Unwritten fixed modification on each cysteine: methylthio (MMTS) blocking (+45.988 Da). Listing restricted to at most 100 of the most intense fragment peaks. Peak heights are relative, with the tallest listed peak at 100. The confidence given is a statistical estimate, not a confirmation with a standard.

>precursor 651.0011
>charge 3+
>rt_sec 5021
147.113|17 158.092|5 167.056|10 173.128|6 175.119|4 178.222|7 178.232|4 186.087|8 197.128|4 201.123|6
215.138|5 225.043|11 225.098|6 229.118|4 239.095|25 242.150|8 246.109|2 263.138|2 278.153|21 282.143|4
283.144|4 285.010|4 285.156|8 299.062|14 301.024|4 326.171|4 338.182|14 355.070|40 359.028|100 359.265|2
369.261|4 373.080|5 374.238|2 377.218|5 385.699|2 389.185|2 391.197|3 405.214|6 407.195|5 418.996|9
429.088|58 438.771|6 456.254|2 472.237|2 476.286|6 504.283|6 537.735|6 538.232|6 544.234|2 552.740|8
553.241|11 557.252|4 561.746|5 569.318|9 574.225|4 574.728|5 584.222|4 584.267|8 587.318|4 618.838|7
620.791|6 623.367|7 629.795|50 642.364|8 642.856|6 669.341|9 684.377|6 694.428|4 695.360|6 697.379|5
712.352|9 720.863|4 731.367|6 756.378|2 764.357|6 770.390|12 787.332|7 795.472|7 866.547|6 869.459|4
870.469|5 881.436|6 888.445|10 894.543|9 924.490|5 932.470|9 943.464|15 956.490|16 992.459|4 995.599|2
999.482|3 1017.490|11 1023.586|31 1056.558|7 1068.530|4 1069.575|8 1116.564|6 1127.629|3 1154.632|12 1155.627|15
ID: [Gln->pyro-Glu]-QLTGSDPTVISVTGSHVNR
Confidence: 0.90
Mods: cyclisation to pyroglutamate on the N-terminus | Calculated mass: 1949.9807 Da | Mass error: +0.4 ppm | Share of listed intensity explained: 8% | Protein: Histone-lysine N-methyltransferase SETD5 (Setd5, Q5XJV7) | Residues: 673-691 | Organism: Mus musculus
Labelled peaks: 158.092 is y1-NH3; 175.119 is y1; 197.128 is a2; 326.171 is b3; 385.699 is y7^2; 669.341 is y6; 770.390 is y7; 869.459 is y8; 870.469 is y8 isotope; 956.490 is y9; 1069.575 is y10

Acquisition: Source species: Mus musculus. The sample: strain: TSGFP trophoblast stem cell line; material: trophoblast stem cells; genotype: Tbl1x-3xFlag overexpression; treatment: PD0325901; dose: 3 µM; extract: anti-FLAG co-immunoprecipitation of nuclear extract, on-bead digest; method: Orbitrap Fusion Lumos. The protease here was trypsin. Fragmentation used: HCD.